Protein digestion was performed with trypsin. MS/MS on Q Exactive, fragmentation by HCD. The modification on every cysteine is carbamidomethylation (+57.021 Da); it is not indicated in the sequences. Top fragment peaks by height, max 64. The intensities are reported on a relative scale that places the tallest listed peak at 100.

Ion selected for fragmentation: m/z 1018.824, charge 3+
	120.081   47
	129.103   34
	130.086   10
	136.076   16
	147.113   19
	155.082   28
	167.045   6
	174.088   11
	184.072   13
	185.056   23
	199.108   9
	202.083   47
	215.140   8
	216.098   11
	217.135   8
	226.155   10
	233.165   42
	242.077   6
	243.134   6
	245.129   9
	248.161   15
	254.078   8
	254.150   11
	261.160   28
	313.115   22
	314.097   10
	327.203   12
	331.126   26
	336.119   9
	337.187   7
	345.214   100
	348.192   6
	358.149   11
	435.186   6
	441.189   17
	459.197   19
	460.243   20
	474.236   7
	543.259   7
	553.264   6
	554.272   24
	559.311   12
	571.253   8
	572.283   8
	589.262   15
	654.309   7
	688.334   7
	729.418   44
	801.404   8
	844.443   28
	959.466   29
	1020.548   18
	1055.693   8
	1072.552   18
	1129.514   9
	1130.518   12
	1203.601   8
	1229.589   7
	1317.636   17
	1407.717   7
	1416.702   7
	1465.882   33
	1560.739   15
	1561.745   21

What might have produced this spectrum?
NSEPGVGYDVLTDKYVNMIDN(deam)GIVDPTK
Certainty: 0.99

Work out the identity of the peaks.
147.113 (y1), 248.161 (y2), 345.214 (y3), 460.243 (y4), 559.311 (y5), 729.418 (y7), 844.443 (y8), 959.466 (y9), 1072.552 (y10), 1203.601 (y11), 1317.636 (y12), 1416.702 (y13), 202.083 (b2), 331.126 (b3), 129.103 (y1-H2O), 130.086 (y1-NH3), 327.203 (y3-H2O), 1561.745 (y14-H2O), 184.072 (b2-H2O), 185.056 (b2-NH3), 313.115 (b3-H2O), 314.097 (b3-NH3), 174.088 (a2), 155.082 (internal-PG), 199.108 (internal-PT), 215.140 (internal-LT), 254.150 (internal-PGV), 336.119 (internal-GYD), 435.186 (internal-VGYD), 474.236 (internal-PGVGY), 589.262 (internal-PGVGYD), 136.076 (immonium Y)

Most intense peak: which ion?
The peak at m/z 345.214 is assigned to y3, which represents the last 3 residues (PTK), charge 1+.

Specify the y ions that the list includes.
y1, y2, y3, y4, y5, y7, y8, y9, y10, y11, y12 and y13.

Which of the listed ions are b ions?
b2 and b3.

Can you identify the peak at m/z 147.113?
m/z 147.113 = y1; the last residue (K), charge 1+.